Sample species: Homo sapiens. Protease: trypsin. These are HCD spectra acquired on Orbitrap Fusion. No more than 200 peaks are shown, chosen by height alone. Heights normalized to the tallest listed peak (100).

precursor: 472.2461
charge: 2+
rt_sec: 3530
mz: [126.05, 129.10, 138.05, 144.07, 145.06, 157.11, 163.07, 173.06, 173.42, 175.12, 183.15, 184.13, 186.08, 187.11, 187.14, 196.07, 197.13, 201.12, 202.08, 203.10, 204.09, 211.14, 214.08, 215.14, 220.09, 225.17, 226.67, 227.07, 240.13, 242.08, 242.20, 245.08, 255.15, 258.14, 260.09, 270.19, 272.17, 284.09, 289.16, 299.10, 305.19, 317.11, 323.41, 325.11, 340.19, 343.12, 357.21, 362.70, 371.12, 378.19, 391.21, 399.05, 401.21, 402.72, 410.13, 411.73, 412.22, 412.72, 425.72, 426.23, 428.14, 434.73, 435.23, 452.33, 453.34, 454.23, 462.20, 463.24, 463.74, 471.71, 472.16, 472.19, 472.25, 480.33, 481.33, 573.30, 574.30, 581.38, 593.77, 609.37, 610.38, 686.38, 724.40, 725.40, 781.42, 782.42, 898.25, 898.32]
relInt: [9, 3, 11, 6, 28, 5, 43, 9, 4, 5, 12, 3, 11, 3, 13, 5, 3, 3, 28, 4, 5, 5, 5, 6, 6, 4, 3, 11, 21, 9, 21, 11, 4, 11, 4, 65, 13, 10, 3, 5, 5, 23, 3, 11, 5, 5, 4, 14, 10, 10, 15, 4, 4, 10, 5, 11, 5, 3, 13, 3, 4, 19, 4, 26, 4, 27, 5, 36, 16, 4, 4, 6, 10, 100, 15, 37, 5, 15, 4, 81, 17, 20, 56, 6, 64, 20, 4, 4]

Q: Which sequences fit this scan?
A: {"RIPIEDGSG": 0.99}

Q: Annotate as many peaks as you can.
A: y(2)-H2O+ 145.06, y(2)+ 163.07, int. DG 173.06, int. IP-CO 183.15, y(3)-H2O+ 202.08, int. IP 211.14, y(3)+ 220.09, int. ED-H2O 227.07, int. DGS-H2O 242.08, a(2)+ 242.20, int. ED 245.08, int. DGS 260.09, b(2)+ 270.19, b(5)++ 305.19, y(4)-H2O+ 317.11, int. PIE 340.19, b(6)++ 362.70, b(7)++ 391.21, b(8)-H2O++ 425.72, b(8)-H2O++ isotope 426.23, b(8)++ 434.73, b(8)++ isotope 435.23, a(4)+ 452.33, a(4)+ isotope 453.34, parent-H2O++ 463.24, parent-H2O++ isotope 463.74, b(4)+ 480.33, b(4)+ isotope 481.33, a(5)+ 581.38, b(5)+ 609.37, b(5)+ isotope 610.38, b(6)+ 724.40, b(6)+ isotope 725.40, b(7)+ 781.42, b(7)+ isotope 782.42

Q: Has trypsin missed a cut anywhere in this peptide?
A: n = 1; after R1.

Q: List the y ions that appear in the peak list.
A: y2 and y3.

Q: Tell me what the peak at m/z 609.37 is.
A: m/z 609.37 is due to b(5)+, that is, the first 5 residues (RIPIE), charge 1+.